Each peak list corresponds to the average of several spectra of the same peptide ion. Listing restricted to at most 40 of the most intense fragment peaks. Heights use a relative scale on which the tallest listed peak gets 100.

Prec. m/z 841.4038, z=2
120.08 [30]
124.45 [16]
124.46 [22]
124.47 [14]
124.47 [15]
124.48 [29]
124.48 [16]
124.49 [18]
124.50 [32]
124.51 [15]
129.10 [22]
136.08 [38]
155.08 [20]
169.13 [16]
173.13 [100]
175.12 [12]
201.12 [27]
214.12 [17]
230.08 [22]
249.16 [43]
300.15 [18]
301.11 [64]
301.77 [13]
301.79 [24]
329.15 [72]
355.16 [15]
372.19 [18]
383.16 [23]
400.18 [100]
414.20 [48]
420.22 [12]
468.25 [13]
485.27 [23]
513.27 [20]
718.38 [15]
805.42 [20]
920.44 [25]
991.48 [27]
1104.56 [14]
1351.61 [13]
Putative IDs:
1) YIGASSMHASQFAQAL - 0.60
2) something unlisted - 0.40
Annotated peaks:
120.08 [30] = imm(F)
124.45 [16] = none
124.46 [22] = none
124.47 [14] = none
124.47 [15] = none
124.48 [29] = none
124.48 [16] = none
124.49 [18] = none
124.50 [32] = none
124.51 [15] = none
129.10 [22] = none
136.08 [38] = imm(Y)
155.08 [20] = none
169.13 [16] = none
173.13 [100] = none
175.12 [12] = none
201.12 [27] = none
214.12 [17] = none
230.08 [22] = none
249.16 [43] = a(2)
300.15 [18] = none
301.11 [64] = none
301.77 [13] = none
301.79 [24] = none
329.15 [72] = none
355.16 [15] = none
372.19 [18] = none
383.16 [23] = none
400.18 [100] = none
414.20 [48] = none
420.22 [12] = none
468.25 [13] = none
485.27 [23] = none
513.27 [20] = none
718.38 [15] = none
805.42 [20] = none
920.44 [25] = none
991.48 [27] = none
1104.56 [14] = none
1351.61 [13] = b(13)

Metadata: Species: Escherichia coli. These are HCD spectra.